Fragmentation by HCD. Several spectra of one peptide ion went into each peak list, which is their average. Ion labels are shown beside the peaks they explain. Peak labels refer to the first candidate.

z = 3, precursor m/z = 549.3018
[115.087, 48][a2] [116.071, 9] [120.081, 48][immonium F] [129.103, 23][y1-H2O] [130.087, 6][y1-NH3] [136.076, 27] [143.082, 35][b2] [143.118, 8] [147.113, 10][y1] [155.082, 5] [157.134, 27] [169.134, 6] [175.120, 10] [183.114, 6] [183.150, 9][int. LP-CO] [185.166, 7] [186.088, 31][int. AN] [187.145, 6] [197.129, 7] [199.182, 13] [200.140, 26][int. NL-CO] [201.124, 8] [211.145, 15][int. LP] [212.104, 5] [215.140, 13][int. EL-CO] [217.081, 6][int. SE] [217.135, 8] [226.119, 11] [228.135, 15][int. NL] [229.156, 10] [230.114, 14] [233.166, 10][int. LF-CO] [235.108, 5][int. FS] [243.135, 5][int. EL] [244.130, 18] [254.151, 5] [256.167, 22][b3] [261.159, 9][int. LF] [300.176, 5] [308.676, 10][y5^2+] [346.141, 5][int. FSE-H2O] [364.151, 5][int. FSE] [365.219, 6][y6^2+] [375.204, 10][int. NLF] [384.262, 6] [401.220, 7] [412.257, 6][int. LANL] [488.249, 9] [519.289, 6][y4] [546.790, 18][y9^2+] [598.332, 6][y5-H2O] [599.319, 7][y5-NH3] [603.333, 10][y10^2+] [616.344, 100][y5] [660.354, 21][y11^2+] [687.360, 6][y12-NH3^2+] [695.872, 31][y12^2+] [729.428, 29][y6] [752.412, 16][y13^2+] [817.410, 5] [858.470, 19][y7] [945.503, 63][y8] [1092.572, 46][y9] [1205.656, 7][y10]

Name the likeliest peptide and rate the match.
1. AALANLFSELPSREK (confidence 99%)

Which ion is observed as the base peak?
The ion y5 accounts for m/z 616.344: the last 5 residues (PSREK), charge 1+.

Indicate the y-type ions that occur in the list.
y1, y4, y5, y6, y7, y8, y9, y10, y11, y12 and y13.

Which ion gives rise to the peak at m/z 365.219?
The ion at m/z 365.219 is y6^2+, corresponding to the last 6 residues (LPSREK), charge 2+.

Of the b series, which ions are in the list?
b2 and b3.